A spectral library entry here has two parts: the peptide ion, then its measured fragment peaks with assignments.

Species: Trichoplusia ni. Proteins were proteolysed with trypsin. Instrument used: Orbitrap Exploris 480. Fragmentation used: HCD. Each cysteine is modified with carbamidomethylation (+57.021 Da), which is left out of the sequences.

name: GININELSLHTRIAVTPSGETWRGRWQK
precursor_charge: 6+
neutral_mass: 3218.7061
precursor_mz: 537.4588
peaks:
  129.102: 4.0  # y1-H2O
  141.102: 5.5
  143.118: 100.0  # a2
  155.118: 8.5
  171.113: 18.2  # b2
  173.128: 3.1
  183.113: 8.5
  200.139: 37.9  # internal IN-CO
  216.097: 8.3  # internal NE-CO
  228.134: 7.5  # internal IN
  244.092: 10.3  # internal NE
  285.155: 5.8  # b3
  390.229: 3.9
  399.768: 3.3
  448.276: 11.6
  480.256: 3.4
  495.306: 81.4
  496.587: 16.3  # y12^3+
  502.284: 3.3
  523.332: 3.5
  532.002: 12.9
  532.331: 25.9
  559.304: 5.5  # y8^2+
  567.303: 4.5
  567.553: 5.9
  568.314: 3.6
  617.334: 4.7
  631.805: 4.1
  646.107: 6.2
  652.336: 9.4  # y10^2+
  673.362: 6.3
  673.611: 5.9
  673.864: 8.5
  680.327: 8.8
  695.852: 21.5  # y11^2+
  697.618: 4.6
  697.868: 5.9
  702.118: 3.2
  702.373: 3.8
  705.930: 5.1
  706.877: 4.3
  710.384: 11.5  # y18^3+
  713.709: 4.2
  717.463: 4.8
  735.375: 3.2  # y12-H2O^2+
  735.869: 7.2  # y12-NH3^2+
  741.452: 6.4
  744.379: 47.3  # y12^2+
  750.396: 4.8
  756.070: 11.4  # y19^3+
  756.404: 17.6  # y19^3+ M+1
  780.078: 5.0
  793.762: 8.4  # y20^3+
  794.901: 6.5  # y13^2+
  816.773: 3.8
  822.775: 27.2  # y21^3+
  844.434: 4.8  # y14^2+
  854.794: 4.2
  860.470: 16.5  # y22^3+
  863.796: 3.8
  879.955: 3.5  # y15^2+
  903.819: 6.1
  906.814: 7.1
  944.824: 4.5
Posterior probability: 99%

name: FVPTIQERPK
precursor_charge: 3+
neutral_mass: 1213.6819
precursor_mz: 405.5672
peaks:
  120.081: 100.0  # imm. F
  129.102: 3.7  # y1-H2O
  130.086: 2.0  # y1-NH3
  136.076: 1.8
  147.113: 1.5  # y1
  171.113: 23.5  # internal PT-CO
  181.097: 13.2  # internal PT-H2O
  187.144: 11.0  # internal TI-CO
  197.128: 1.8  # internal VP
  199.107: 23.3  # internal PT
  199.119: 1.5
  215.138: 1.9  # internal TI
  219.149: 69.3  # a2
  226.155: 1.1  # y2-H2O
  242.150: 1.6  # internal IQ
  244.166: 3.2  # y2
  247.144: 10.4  # b2
  272.173: 1.1
  294.181: 2.3  # internal PTI-H2O
  312.191: 1.6  # internal PTI
  317.519: 1.2
  320.674: 2.1  # y5-NH3^2+
  323.522: 13.4  # y8^3+
  329.187: 1.3  # y5^2+
  363.201: 1.3
  385.729: 4.8  # y6^2+
  400.267: 4.3  # y3
  414.210: 1.8  # internal QER
  420.732: 4.1
  427.248: 1.2  # y7-H2O^2+
  436.253: 7.8  # y7^2+
  441.247: 3.3
  474.291: 1.1
  475.774: 2.1  # y8-H2O^2+
  476.273: 3.3
  484.779: 31.3  # y8^2+
  527.295: 2.4  # internal IQER
  529.272: 1.0
  529.311: 10.4  # y4
  534.315: 1.5  # y9^2+
  628.343: 2.1
  639.358: 2.3  # y5-H2O
  640.341: 6.5  # y5-NH3
  642.355: 3.8
  657.368: 31.5  # y5
  696.357: 1.2
  725.392: 1.6  # internal PTIQER
  735.411: 1.6
  743.404: 3.7
  753.426: 2.6  # y6-NH3
  770.452: 39.1  # y6
  827.470: 1.0
  853.490: 2.5  # y7-H2O
  854.479: 4.0  # y7-NH3
  871.499: 37.9  # y7
  881.485: 4.6
Posterior probability: 99%